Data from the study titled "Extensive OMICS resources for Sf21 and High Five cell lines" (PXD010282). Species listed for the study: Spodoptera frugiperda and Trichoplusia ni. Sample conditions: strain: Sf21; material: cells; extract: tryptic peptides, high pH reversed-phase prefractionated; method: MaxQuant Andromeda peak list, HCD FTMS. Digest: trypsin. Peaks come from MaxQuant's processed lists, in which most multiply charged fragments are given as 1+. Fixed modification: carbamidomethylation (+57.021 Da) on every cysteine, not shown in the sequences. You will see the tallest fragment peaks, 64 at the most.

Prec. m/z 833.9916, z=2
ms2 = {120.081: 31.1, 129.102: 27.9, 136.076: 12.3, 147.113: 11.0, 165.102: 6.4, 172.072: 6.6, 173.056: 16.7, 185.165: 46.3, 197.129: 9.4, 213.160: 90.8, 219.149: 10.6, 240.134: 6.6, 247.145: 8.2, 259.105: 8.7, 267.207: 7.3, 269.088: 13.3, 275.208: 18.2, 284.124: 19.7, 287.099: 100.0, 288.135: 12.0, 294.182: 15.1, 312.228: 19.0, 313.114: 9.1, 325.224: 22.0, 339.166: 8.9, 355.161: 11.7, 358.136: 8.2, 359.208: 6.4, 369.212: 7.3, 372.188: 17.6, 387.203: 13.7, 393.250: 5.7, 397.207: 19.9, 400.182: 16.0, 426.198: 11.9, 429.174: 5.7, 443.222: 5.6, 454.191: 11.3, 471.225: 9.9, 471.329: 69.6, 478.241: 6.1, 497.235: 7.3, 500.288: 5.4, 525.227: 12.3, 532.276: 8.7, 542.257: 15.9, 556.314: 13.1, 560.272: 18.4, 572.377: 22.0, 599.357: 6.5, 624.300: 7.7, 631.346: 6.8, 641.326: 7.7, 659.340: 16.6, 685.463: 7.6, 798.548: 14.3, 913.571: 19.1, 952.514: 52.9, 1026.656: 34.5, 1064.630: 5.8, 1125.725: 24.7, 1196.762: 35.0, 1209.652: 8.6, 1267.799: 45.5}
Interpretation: DGNIAAVLDLLTPVKK (confidence 99%)
Modifications: none
Chemical formula: C75H131N19O23
Cleavages seen: 13 of 15
Peak identities: 147.113 y1 | 275.208 y2 | 471.329 y4 | 572.377 y5 | 685.463 y6 | 798.548 y7 | 913.571 y8 | 1026.656 y9 | 1125.725 y10 | 1196.762 y11 | 1267.799 y12 | 173.056 b2 | 287.099 b3 | 400.182 b4 | 471.225 b5 | 542.257 b6 | 641.326 b7 | 129.102 y1-H2O | 269.088 b3-H2O | 454.191 b5-NH3 | 525.227 b6-NH3 | 624.300 b7-NH3 | 259.105 a3 | 372.188 a4 | 443.222 a5 | 172.072 int GN | 185.165 int VL-CO | 197.129 int PV | 213.160 int VL | 325.224 int PVK